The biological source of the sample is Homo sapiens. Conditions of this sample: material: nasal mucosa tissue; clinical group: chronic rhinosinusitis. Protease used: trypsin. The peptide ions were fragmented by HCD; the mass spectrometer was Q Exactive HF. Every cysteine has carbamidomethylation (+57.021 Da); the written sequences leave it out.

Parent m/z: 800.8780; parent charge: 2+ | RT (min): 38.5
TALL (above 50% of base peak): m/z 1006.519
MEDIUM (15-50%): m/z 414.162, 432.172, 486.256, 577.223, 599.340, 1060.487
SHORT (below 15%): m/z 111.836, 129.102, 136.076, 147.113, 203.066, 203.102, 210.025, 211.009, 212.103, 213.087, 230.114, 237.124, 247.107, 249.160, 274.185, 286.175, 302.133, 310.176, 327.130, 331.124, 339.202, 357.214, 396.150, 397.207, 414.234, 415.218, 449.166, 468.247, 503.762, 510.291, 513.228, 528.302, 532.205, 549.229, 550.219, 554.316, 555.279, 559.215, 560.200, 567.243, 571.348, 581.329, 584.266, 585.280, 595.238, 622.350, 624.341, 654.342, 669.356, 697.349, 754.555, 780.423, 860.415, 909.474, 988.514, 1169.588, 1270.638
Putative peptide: SDQTYPEGTQAIYK (0.99)
PTMs: none | Molecular formula: C70H105N17O26 | Explained intensity: 54% | Bonds covered: 9 of 13 | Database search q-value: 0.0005 | From protein: Complement factor H (CFH, P08603) | Specificity: one end was not made by the enzyme
Fragment assignments:
y1-18 129.102
imm(Y) 136.076
y1 147.113
b2 203.066
int. QT-18 212.103
int. QT 230.114
y2 310.176
b3 331.124
b4-18 414.162
int. TQAI 414.234
b4 432.172
y9^2 503.762
int. PEGTQ 513.228
a5 567.243
b5-18 577.223
int. PEGTQA 584.266
b5 595.238
y5 622.350
y7 780.423
y8 909.474
y9-18 988.514
y9 1006.519
y10 1169.588
y11 1270.638